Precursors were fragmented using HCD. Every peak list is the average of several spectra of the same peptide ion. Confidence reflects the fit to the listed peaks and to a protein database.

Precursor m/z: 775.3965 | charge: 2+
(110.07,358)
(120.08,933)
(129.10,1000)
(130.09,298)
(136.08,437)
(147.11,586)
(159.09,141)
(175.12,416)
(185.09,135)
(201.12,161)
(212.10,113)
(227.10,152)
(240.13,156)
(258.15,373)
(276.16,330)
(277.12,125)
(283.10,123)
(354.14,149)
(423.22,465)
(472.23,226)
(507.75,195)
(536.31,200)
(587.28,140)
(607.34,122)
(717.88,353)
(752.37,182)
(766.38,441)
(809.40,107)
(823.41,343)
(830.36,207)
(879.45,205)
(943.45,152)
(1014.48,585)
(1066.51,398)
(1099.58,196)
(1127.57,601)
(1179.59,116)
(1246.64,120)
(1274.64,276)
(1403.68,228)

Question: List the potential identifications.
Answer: DRSVEENLALFEK, probability 98%

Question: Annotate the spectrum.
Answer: 147.11 is y(1); 276.16 is y(2); 423.22 is y(3); 536.31 is y(4); 607.34 is y(5); 717.88 is y(12)++; 587.28 is b(5); 830.36 is b(7); 943.45 is b(8); 472.23 is b(8)++; 1014.48 is b(9); 507.75 is b(9)++; 1127.57 is b(10); 1274.64 is b(11); 1403.68 is b(12); 129.10 is y(1)-H2O; 130.09 is y(1)-NH3; 258.15 is y(2)-H2O; 1099.58 is a(10); 1246.64 is a(11); 277.12 is internal-FE; 120.08 is immonium F

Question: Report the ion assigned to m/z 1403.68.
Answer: What appears at m/z 1403.68 is b(12), namely the first 12 residues (DRSVEENLALFE), charge 1+.

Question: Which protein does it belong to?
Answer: Glutamine--tRNA ligase (glnS, P00962), residues 148 to 160.

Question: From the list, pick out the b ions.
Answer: b5, b7, b8, b9, b10, b11 and b12.